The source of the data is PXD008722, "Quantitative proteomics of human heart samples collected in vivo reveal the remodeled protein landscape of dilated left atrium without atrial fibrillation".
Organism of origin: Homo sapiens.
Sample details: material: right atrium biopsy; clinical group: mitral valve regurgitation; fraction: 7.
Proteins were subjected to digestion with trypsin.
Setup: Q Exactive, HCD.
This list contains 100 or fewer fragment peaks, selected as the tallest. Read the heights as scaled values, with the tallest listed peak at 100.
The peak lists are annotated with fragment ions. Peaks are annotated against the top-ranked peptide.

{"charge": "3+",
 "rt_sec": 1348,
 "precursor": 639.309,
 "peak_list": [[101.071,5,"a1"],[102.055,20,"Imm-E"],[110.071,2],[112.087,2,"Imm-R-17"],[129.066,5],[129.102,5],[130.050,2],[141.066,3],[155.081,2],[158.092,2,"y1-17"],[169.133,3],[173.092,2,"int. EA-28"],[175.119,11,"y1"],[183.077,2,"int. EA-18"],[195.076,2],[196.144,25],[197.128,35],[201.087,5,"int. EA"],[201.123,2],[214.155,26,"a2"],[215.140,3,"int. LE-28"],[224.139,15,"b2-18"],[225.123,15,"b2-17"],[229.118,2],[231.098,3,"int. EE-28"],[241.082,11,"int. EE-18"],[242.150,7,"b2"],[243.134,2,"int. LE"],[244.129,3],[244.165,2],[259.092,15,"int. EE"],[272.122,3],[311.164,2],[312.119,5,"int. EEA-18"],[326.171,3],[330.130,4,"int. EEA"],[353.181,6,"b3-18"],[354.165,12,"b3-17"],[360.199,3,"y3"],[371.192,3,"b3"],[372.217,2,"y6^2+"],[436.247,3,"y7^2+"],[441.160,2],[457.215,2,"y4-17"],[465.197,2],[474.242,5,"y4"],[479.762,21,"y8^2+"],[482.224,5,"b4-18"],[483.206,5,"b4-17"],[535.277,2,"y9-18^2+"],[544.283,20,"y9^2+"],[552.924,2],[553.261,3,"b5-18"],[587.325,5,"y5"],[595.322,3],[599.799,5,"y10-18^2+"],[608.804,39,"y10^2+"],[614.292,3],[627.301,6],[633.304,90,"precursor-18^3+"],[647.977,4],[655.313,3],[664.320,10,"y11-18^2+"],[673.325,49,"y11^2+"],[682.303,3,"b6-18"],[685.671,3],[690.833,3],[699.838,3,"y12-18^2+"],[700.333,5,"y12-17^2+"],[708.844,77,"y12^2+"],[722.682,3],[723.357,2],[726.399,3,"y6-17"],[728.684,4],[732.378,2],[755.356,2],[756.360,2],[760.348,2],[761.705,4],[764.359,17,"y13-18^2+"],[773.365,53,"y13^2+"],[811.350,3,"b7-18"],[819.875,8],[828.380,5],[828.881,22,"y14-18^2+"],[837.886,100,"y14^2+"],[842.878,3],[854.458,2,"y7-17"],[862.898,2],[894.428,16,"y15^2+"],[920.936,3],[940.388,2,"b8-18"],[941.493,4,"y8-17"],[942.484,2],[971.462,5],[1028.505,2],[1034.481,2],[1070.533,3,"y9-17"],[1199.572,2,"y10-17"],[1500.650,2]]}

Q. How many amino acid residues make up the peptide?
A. 16 residues.

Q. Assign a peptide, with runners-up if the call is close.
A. QLEEAEEESQRINANR
Confidence: 0.99
Other possibilities: none

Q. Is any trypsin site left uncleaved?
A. It contains 1, located after R11.

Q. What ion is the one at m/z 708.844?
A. For m/z 708.844, the assignment is y12^2+: the last 12 residues (AEEESQRINANR), charge 2+.